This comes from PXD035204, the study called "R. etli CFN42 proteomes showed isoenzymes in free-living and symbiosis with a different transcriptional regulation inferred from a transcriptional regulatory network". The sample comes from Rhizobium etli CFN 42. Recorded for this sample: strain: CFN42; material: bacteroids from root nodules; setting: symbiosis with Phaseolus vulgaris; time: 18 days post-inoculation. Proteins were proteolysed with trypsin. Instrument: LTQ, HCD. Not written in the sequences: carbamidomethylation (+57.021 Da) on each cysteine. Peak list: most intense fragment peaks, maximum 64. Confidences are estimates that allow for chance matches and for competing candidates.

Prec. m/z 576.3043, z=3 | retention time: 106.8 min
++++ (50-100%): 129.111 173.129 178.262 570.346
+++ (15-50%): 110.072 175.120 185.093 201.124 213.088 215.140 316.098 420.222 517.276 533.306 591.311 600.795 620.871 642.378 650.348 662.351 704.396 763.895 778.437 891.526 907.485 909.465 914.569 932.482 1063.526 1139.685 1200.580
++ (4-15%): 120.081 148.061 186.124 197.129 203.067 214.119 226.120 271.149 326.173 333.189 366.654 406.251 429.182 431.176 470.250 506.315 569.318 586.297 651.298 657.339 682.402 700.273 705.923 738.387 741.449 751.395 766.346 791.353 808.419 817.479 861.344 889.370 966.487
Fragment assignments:
imm. H: 110.072
a2: 173.129
y1: 175.120
b2: 201.124
y4: 420.222
y5: 533.306
y11^2: 600.795
y12^2: 657.339
y6: 662.351
y14^2: 763.895
y9: 932.482
b9: 966.487
y10: 1063.526
y11: 1200.580
Peptide: SINVIHMGNVELTSGR (confident)
Modifications: none
Elemental formula: C72H123N23O24S
Monoisotopic mass: 1725.8832 Da
Share of listed intensity explained: 31%
Neutral mass: 1725.891 Da
Residues whose order the peaks leave open: S1-I2, N3-V4, G8-N9, T13-G15